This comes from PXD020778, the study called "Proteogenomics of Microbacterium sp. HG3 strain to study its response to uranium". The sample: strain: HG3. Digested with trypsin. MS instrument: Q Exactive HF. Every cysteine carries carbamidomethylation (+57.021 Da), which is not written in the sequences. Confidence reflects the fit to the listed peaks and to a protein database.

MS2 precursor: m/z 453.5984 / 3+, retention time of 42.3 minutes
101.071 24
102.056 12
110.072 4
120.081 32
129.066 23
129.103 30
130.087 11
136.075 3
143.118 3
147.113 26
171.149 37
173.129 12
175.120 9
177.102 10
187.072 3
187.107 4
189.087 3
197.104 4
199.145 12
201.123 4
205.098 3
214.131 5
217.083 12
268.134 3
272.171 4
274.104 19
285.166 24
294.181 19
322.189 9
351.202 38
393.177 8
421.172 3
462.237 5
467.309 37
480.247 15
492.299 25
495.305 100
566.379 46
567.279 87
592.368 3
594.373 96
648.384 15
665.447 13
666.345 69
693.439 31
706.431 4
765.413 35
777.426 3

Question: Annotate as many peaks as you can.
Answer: y1 = 147.11; y2 = 294.18; y3 = 351.20; y4 = 480.25; y5 = 567.28; y6 = 666.35; y7 = 765.41; b2 = 214.13; b3 = 285.17; b5 = 495.31; b6 = 594.37; b7 = 693.44; y1-H2O = 129.10; y1-NH3 = 130.09; y4-H2O = 462.24; b2-NH3 = 197.10; a5 = 467.31; a6 = 566.38; a7 = 665.45; internal VV-CO = 171.15; internal GF-CO = 177.10; internal EG = 187.07; internal VS = 187.11; internal SE-CO = 189.09; internal VV = 199.15; internal GF = 205.10; internal SE = 217.08; internal SEG = 274.10; internal SEGF = 421.17; E immonium = 102.06; F immonium = 120.08

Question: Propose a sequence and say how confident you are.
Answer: GRAPLVVVSEGFK
How sure: 99%
Other possibilities: nothing close

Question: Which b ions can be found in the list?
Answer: b2, b3, b5, b6 and b7.

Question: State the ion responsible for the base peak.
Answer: Peak m/z 495.305 -> b5: the first 5 residues (GRAPL), charge 1+.